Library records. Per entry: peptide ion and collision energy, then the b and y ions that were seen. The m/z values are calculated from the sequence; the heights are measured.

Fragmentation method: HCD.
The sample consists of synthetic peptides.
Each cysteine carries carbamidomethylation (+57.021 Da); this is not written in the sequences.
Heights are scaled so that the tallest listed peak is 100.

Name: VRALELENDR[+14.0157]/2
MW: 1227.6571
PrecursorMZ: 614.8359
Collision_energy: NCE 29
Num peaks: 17
189.135 82 y1+
256.177 14 b2+
304.162 2 y2+
327.214 3 b3+
418.204 19 y3+
440.298 3 b4+
547.247 6 y4+
565.302 7 y9++
569.341 20 b5+
660.331 31 y5+
682.425 7 b6+
789.374 15 y6+
811.467 30 b7+
902.458 12 y7+
925.510 6 b8+
973.495 47 y8+
1040.537 100 b9+

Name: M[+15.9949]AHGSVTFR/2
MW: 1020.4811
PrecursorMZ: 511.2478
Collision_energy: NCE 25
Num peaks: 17
175.119 4 y1+
219.080 6 b2+
322.187 1 y2+
356.139 13 b3+
402.212 100 y7++
413.160 2 b4+
423.235 3 y3+
437.730 6 y8++
500.192 2 b5+
522.303 3 y4+
599.261 1 b6+
609.336 6 y5+
666.357 34 y6+
700.308 1 b7+
803.416 14 y7+
847.377 1 b8+
874.453 3 y8+

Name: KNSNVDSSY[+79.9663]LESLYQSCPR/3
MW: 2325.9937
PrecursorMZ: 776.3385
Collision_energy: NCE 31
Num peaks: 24
175.119 10 y1+
272.172 20 y2+
405.682 3 y6++
432.202 16 y3+
519.234 44 y4+
538.208 8 b9++
543.289 9 b5+
594.750 3 b10++
647.293 54 y5+
658.315 12 b6+
659.272 3 b11++
702.788 9 b12++
745.348 11 b7+
810.356 100 y6+
832.380 9 b8+
923.440 15 y7+
1010.472 34 y8+
1075.409 36 b9+
1139.515 15 y9+
1188.493 12 b10+
1252.599 4 y10+
1317.536 7 b11+
1404.568 6 b12+
1517.652 2 b13+

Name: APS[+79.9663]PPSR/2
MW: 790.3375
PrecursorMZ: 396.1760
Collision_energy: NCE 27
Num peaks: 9
169.097 18 b2+
175.119 13 y1+
228.632 15 y4++
262.151 6 y2+
336.096 14 b3+
359.204 40 y3+
360.657 100 y6++
456.257 71 y4+
623.255 13 y5+

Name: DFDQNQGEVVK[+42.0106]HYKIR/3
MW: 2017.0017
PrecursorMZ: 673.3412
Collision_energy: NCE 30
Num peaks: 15
175.119 41 y1+
263.103 44 b2+
288.203 8 y2+
378.130 11 b3+
443.767 9 y6++
493.301 16 y7++
542.835 16 y8++
635.867 79 y10++
699.896 13 y11++
716.420 39 y5+
756.918 70 y12++
820.947 14 y13++
878.460 100 y14++
886.526 30 y6+
985.594 16 y7+

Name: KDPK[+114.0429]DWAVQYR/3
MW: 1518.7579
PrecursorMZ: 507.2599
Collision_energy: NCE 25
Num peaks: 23
175.119 8 y1+
233.624 5 y3++
244.129 19 b2+
283.158 19 y4++
318.677 6 y5++
338.182 18 y2+
349.677 6 b5++
411.716 6 y6++
442.717 19 b6++
466.241 77 y3+
469.230 22 y7++
478.235 26 b7++
527.769 12 b8++
565.309 100 y4+
583.320 5 b4+
636.346 66 y5+
638.825 34 y9++
696.339 6 y10++
698.347 17 b5+
822.426 15 y6+
884.426 11 b6+
937.453 11 y7+
955.463 23 b7+

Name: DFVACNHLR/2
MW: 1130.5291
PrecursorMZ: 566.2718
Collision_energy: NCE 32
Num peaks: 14
175.119 24 y1+
263.103 60 b2+
288.203 10 y2+
350.171 8 y5++
362.171 13 b3+
385.690 19 y6++
425.262 7 y3+
433.208 4 b4+
435.224 20 y7++
508.758 3 y8++
539.305 11 y4+
699.336 34 y5+
770.373 100 y6+
869.441 35 y7+

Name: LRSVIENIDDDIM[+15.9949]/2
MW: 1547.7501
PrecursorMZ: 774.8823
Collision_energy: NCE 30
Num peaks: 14
166.053 98 y1+
279.137 35 y2+
394.164 4 y3+
406.735 6 b7++
456.293 9 b4+
569.377 18 b5+
635.817 5 b11++
698.420 17 b6+
812.462 21 b7+
925.547 18 b8+
1040.573 17 b9+
1155.600 15 b10+
1270.627 100 b11+
1383.711 31 b12+

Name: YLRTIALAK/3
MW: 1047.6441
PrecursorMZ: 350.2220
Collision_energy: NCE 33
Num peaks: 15
147.113 100 y1+
217.132 4 b3++
218.150 95 y2+
267.655 4 b4++
277.155 3 b2+
331.234 27 y3+
386.756 9 y7++
402.271 34 y4+
433.256 30 b3+
443.298 27 y8++
515.355 3 y5+
534.303 28 b4+
616.403 3 y6+
647.388 10 b5+
718.425 15 b6+

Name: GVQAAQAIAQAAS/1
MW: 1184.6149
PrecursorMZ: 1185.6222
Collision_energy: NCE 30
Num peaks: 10
285.156 23 b3+
356.193 36 b4+
427.230 49 b5+
555.289 24 b6+
626.326 100 b7+
739.410 49 b8+
810.447 31 b9+
938.505 8 b10+
1009.543 19 b11+
1080.580 5 b12+

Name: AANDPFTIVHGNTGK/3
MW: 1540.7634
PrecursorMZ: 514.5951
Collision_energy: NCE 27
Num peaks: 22
143.081 23 b2+
147.113 3 y1+
204.134 2 y2+
257.124 5 b3+
305.182 1 y3+
307.156 2 y6++
356.690 1 y7++
372.151 8 b4+
413.233 2 y8++
463.756 5 y9++
476.246 7 y5+
537.291 10 y10++
585.817 100 y11++
613.305 11 y6+
643.330 23 y12++
700.352 38 y13++
712.374 10 y7+
735.870 7 y14++
825.458 5 y8+
926.505 7 y9+
1073.574 2 y10+
1170.627 3 y11+

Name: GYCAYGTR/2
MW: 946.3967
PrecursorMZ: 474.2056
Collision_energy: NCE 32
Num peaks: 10
175.119 10 y1+
221.092 11 b2+
276.167 3 y2+
333.188 28 y3+
364.163 10 y6++
381.123 10 b3+
452.160 2 b4+
496.251 62 y4+
567.289 78 y5+
727.319 100 y6+

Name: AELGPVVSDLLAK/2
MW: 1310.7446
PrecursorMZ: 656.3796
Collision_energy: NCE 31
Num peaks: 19
147.113 4 y1+
201.087 80 b2+
218.150 7 y2+
314.171 15 b3+
331.234 4 y3+
371.193 12 b4+
444.318 7 y4+
471.287 100 y9++
499.798 15 y10++
556.340 13 y11++
559.345 5 y5+
567.314 2 b6+
646.377 44 y6+
666.382 2 b7+
745.445 51 y7+
844.514 14 y8+
941.567 62 y9+
998.588 77 y10+
1111.672 21 y11+

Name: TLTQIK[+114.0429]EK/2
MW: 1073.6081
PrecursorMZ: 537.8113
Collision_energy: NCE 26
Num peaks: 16
147.113 4 y1+
215.139 35 b2+
276.155 4 y2+
316.187 6 b3+
380.222 2 y5++
430.745 28 y6++
444.245 3 b4+
487.287 6 y7++
518.293 18 y3+
557.329 3 b5+
631.377 22 y4+
759.436 20 y5+
799.467 2 b6+
860.484 100 y6+
928.510 2 b7+
973.568 2 y7+